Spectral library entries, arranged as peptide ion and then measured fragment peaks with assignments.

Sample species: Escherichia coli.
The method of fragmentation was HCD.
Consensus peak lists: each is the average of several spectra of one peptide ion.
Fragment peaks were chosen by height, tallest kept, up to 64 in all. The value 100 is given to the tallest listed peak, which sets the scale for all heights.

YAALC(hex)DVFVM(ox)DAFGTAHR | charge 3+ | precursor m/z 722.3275
101.0709 | 8; 102.0549 | 7; 104.0531 | 6 = imm(M);
110.0714 | 27 = imm(H); 115.0866 | 8; 120.0810 | 70 = imm(F);
129.0662 | 6; 129.1027 | 18; 130.0865 | 8;
136.0760 | 100 = imm(Y); 143.1182 | 7; 147.1132 | 14;
157.1340 | 16 = AL-28 internal; 158.0926 | 8 = y1-17; 159.0767 | 5 = GT internal;
162.0219 | 7; 164.0379 | 6; 166.0865 | 6;
169.1340 | 6; 171.1133 | 7; 173.1285 | 10;
175.1193 | 53 = y1; 183.1493 | 7; 185.1285 | 9 = AL internal;
185.1648 | 14; 187.1081 | 7 = DV-28 internal; 187.1440 | 5;
197.1286 | 8; 199.1809 | 8; 201.1240 | 13;
207.1132 | 50 = a2; 211.1450 | 8; 215.1031 | 6 = DV internal;
215.1393 | 13; 219.1494 | 7; 226.1191 | 12;
233.1654 | 5; 235.1081 | 58 = b2; 237.0368 | 21;
242.1505 | 5; 244.1663 | 6; 263.0701 | 11 = M(ox)D internal;
295.1511 | 5 = y2-17; 306.1448 | 23 = b3; 312.1801 | 6 = y2;
378.1158 | 6; 380.0587 | 28; 383.2153 | 7 = y3;
451.1346 | 5; 479.1272 | 15; 484.2638 | 6 = y4;
493.1429 | 13; 541.2851 | 32 = y5; 564.1797 | 7;
688.3546 | 33 = y6; 704.3225 | 10; 759.3905 | 26 = y7;
798.2892 | 6; 874.4177 | 24 = y8; 957.4545 | 24 = y9-64;
1021.4503 | 9 = y9; 1056.5242 | 13 = y10-64; 1203.5994 | 15 = y11-64;
1268.6113 | 5
Confidence: 0.99